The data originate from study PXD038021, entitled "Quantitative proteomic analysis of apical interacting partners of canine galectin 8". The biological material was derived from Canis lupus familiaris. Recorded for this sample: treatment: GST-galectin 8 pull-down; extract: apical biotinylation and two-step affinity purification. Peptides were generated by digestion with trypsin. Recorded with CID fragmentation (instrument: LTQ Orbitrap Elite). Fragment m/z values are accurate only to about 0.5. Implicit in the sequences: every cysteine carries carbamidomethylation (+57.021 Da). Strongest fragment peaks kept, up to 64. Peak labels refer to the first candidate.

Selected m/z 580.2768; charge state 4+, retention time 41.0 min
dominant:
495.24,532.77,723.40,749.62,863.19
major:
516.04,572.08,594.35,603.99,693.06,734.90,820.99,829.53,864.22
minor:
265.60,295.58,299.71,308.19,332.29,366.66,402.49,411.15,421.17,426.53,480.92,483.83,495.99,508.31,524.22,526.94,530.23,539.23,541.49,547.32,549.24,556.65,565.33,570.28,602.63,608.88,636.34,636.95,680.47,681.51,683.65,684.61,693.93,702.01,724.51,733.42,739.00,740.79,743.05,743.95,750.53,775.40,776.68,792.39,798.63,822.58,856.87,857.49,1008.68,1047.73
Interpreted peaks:
495.24 → y4
594.35 → y5
723.40 → y6
636.34 → y10^2+
693.06 → y11^2+
749.62 → y12^2+
829.53 → y13^2+
524.22 → b9^2+
798.63 → b13^2+
532.77 → b13^3+
863.19 → b14^2+
724.51 → y6 M+1
Peptide call: AKQDM(ox)ACLLKEYQEVM(ox)NSK
Probability: 0.99
Chemical formula: C96H160N26O34S3 | Calculated monoisotopic mass: 2317.0752 Da | Explained intensity: 39% | Order not fixed by the main ion series: A1-A6, K10-Q13, M16-K19